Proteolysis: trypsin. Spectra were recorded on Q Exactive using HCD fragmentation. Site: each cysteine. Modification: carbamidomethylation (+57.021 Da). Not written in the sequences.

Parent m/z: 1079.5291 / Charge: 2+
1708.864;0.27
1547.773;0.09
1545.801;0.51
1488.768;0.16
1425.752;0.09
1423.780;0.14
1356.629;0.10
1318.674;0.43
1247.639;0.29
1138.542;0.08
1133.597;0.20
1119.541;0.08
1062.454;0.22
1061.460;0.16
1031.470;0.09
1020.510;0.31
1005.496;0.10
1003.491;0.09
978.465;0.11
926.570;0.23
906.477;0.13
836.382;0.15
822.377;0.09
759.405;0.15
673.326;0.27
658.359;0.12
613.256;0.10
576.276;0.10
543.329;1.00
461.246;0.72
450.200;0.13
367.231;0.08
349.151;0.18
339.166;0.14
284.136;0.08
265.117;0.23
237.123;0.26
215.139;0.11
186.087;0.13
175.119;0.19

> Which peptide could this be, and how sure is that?
TYGQYGGLANLNFTDPWIK
How sure: 0.99

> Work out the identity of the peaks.
y4+ = 543.329 | y5+ = 658.359 | y6+ = 759.405 | y7+ = 906.477 | y8+ = 1020.510 | y9+ = 1133.597 | y10+ = 1247.639 | y11+ = 1318.674 | y13+ = 1488.768 | y14+ = 1545.801 | y15+ = 1708.864 | b2+ = 265.117 | b4+ = 450.200 | b5+ = 613.256 | b11+ = 1138.542 | y8-NH3+ = 1003.491 | b8-H2O+ = 822.377 | a2+ = 237.123 | int(GQ) = 186.087 | int(PW) = 284.136 | int(YGQ) = 349.151

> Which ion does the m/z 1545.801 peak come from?
The peak at m/z 1545.801 is the ion y14+, which here means the last 14 residues (GGLANLNFTDPWIK), charge 1+.